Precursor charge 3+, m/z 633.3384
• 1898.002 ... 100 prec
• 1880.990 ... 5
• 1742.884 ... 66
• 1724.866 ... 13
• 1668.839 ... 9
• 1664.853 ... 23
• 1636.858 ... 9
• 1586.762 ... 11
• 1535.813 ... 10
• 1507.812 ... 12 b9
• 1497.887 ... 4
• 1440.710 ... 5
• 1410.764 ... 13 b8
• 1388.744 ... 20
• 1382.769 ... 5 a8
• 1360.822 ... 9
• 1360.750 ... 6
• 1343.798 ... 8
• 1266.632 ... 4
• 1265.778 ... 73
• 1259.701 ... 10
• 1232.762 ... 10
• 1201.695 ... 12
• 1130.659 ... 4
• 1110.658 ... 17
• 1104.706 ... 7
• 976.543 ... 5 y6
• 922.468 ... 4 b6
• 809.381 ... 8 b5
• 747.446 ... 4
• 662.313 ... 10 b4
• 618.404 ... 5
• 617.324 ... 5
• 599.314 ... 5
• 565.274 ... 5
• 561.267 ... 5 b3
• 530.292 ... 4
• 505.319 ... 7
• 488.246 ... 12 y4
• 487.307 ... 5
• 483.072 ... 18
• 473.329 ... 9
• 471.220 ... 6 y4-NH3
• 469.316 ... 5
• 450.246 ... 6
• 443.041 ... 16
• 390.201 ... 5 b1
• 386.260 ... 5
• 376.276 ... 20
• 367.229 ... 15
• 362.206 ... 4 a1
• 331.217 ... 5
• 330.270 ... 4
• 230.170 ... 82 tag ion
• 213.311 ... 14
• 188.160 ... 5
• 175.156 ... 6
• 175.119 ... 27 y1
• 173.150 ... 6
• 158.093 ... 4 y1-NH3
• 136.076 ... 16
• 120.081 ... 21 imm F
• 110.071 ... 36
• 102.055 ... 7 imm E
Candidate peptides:
1. (+229.16)-C(+57.02)GNTFLMK(+229.16)PSER: 99%
Modifications: a TMT 6/10/11-plex tag on the N-terminus, carbamidomethylation on C1 and a TMT 6/10/11-plex tag on K8; Molecular formula: C76[13C]8H138N20[15N]2O23S2; Monoisotopic mass: 1896.9956 Da; Matched intensity: 37%; Bonds covered: 8 of 11; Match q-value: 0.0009; Source protein: Methylmalonate-semialdehyde/malonate-semialdehyde dehydrogenase [acylating], mitochondrial (ALDH6A1, Q02252); Residues: 202-213; Neutral mass: 1896.993 Da; Order taken from the database: G2-N3, M7-K8, S10-E11

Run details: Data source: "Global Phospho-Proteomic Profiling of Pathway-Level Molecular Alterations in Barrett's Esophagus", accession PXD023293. Taxonomy: Homo sapiens. The enzyme used for digestion was trypsin. The spectra were recorded on Q Exactive HF-X. Fragment peaks have been charge-reduced to 1+ wherever their charge could be determined.